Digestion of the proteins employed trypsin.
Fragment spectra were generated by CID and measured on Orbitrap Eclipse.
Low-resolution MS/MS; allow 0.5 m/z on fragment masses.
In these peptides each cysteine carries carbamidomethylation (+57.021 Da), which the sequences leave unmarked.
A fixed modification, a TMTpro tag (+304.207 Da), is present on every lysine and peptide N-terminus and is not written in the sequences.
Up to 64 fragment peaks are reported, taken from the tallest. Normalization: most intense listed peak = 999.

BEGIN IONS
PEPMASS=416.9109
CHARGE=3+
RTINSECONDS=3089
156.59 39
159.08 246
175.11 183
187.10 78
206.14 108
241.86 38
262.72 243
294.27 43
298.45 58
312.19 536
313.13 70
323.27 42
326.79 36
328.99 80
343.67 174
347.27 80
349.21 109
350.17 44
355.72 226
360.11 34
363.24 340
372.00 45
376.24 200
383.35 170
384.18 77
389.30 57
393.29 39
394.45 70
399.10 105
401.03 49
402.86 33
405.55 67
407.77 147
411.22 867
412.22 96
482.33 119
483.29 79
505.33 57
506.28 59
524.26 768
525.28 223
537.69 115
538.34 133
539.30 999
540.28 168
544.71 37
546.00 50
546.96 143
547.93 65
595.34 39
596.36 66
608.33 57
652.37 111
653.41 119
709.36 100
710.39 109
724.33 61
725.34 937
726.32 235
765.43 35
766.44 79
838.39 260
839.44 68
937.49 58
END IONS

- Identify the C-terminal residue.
  R, arginine.

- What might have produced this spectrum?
  AYWLVHR
Reliability: high

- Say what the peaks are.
  175.11 y1, 312.19 y2, 156.59 y2++, 411.22 y3, 206.14 y3++, 524.26 y4, 262.72 y4++, 710.39 y5, 355.72 y5++, 376.24 b1, 539.30 b2, 725.34 b3, 363.24 b3++, 838.39 b4, 937.49 b5, 537.69 b6++, 393.29 y3-H2O, 159.08 imm(W), 412.22 y3 13C, 525.28 y4 13C, 540.28 b2 13C, 726.32 b3 13C, 839.44 b4 13C

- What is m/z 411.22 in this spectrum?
  m/z 411.22 represents y3, namely the last 3 residues (VHR), charge 1+.